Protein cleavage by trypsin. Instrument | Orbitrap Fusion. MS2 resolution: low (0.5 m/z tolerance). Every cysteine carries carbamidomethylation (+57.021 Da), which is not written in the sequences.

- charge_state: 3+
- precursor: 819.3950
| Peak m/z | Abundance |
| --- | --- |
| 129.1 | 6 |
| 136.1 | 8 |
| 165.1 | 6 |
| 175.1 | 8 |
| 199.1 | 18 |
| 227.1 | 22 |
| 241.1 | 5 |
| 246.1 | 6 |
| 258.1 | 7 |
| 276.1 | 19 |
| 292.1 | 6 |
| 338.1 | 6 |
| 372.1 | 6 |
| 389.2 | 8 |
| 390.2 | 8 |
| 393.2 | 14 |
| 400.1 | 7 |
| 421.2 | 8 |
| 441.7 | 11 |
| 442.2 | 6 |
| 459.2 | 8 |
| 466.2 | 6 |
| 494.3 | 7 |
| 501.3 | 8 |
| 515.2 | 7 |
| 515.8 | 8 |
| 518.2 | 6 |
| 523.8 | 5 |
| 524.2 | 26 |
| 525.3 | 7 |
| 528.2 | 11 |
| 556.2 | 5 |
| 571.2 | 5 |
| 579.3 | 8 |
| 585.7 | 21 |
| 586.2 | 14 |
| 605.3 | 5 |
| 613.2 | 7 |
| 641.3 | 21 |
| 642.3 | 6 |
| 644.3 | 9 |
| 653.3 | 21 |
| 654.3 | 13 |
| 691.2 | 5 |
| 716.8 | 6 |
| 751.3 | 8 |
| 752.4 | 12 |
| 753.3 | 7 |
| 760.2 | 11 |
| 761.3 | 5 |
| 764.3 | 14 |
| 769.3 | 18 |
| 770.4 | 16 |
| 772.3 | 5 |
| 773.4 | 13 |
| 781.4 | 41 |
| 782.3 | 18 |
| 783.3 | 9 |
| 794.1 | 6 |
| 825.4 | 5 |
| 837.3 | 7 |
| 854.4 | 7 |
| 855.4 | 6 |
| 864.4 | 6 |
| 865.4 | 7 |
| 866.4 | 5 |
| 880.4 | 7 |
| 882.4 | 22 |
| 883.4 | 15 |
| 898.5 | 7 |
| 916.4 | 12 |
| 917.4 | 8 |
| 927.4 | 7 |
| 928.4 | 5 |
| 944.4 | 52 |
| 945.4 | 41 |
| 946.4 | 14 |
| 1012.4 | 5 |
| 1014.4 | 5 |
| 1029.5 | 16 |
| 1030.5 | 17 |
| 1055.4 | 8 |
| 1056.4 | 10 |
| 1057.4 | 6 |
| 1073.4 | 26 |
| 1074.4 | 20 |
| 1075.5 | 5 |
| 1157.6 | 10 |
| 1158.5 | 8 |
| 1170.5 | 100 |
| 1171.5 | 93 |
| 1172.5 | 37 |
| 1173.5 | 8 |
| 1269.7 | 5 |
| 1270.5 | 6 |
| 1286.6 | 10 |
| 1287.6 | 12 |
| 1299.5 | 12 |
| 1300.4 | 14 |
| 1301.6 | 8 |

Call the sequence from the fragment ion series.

Precursor m/z 819.3950 at 3+ works out to 2455.163 Da neutral mass.

From a start of water plus a proton (19.018), the y ions read from the C-terminal end:
y1 175.1: +156.1 = R
y2 246.1: +71.0 = A
y3 393.2: +147.1 = F
y4 524.2: +131.0 = M
y5 653.3: +129.1 = E
y6 781.4: +128.1 = K/Q
y7 944.4: +163.0 = Y
y8 1073.4: +129.0 = E
y9 1170.5: +97.1 = P
y10 1299.5: +129.0 = E
Taking the last y ion from MH+ leaves 1156.7 = unidentified residues

Here is the b series, read from the N-terminus and starting from a proton (1.007):
b? 494.3: +493.3 = unidentified residues
b? 641.3: +147.0 = F
b? 769.3: +128.0 = K/Q
b? 882.4: +113.1 = L/I
b? 1029.5: +147.1 = F
b? 1157.6: +128.1 = K/Q
b? 1286.6: +129.0 = E

Putting the steps together: <493.3>F(K/Q)LF(K/Q)EPEY(K/Q)EMFAR. This is not a full sequence. Mass does not tell L from I, so L stands for either.

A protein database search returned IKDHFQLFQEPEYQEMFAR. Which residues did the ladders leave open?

493.3 Da is IKDH, whose residues add up to 493.265.
Its calculated mass is 2455.163 Da, and the precursor gives 2455.163.

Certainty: near certain
Peak annotations: 1170.5 y9 | 1171.5 y9 isotope | 944.4 y7 | 781.4 y6 | 1073.4 y8 | 524.2 y4 | 882.4 b7 | 585.7 y9^2+ | 641.3 b5 | 653.3 y5 | 1074.4 y8 isotope | 769.3 b6 | 782.3 y6 isotope | 1029.5 b8 | 883.4 b7 isotope | 764.3 y6-17 | 393.2 y3 | 1299.5 y10 | 752.4 b6-17 | 441.7 b7^2+ | 1056.4 y8-17 | 1286.6 b10 | 1157.6 b9 | 644.3 b10^2+ | 136.1 immonium Y | 515.8 b8^2+ | 1055.4 y8-18 | 579.3 b9^2+ | 1158.5 b9 isotope | 175.1 y1 | 751.3 b6-18 | 525.3 y4 isotope | 854.4 a7 | 927.4 y7-17 | 494.3 b4 | 753.3 b6-17 isotope | 865.4 b7-17 | 642.3 b5 isotope | 246.1 y2 | 466.2 a4 | 864.4 b7-18 | 1057.4 y8-17 isotope | 928.4 y7-17 isotope